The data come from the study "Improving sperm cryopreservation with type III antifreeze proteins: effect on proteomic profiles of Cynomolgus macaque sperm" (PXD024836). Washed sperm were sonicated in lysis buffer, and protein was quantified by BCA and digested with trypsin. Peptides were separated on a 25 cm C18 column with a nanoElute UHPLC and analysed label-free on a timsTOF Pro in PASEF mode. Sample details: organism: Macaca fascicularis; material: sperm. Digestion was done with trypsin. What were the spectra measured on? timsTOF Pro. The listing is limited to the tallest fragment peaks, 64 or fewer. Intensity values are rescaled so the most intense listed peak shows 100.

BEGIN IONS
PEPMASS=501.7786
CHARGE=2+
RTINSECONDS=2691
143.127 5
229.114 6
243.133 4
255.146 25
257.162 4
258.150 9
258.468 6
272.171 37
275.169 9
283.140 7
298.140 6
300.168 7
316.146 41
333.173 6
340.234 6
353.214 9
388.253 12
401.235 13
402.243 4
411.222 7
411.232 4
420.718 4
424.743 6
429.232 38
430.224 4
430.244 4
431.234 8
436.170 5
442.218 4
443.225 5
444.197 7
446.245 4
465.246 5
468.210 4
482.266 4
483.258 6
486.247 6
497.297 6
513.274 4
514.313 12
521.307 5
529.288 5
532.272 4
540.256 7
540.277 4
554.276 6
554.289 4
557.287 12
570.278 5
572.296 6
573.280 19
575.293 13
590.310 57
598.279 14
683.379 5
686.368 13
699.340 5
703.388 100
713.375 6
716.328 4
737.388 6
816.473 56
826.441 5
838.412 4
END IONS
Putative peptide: WLLSDLQK
Confidence: secure
Calculated monoisotopic mass: 1001.5546 Da | Precursor mass error: -11.9 ppm | Matched intensity: 56% | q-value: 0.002 | Precursor neutral mass: 1001.543 Da | Cleavage: one end was not made by the enzyme | Residues whose order the peaks leave open: S4-D5, Q7-K8
Fragment ions: int(DL) 229.11, a2 272.17, y2 275.17, b2 300.17, int(LSD) 316.15, y3 388.25, int(LLSD) 429.23, y4-NH3 486.25, y5-H2O 572.30, y5-NH3 573.28, y5 590.31, y6-NH3 686.37, y6 703.39, y7 816.47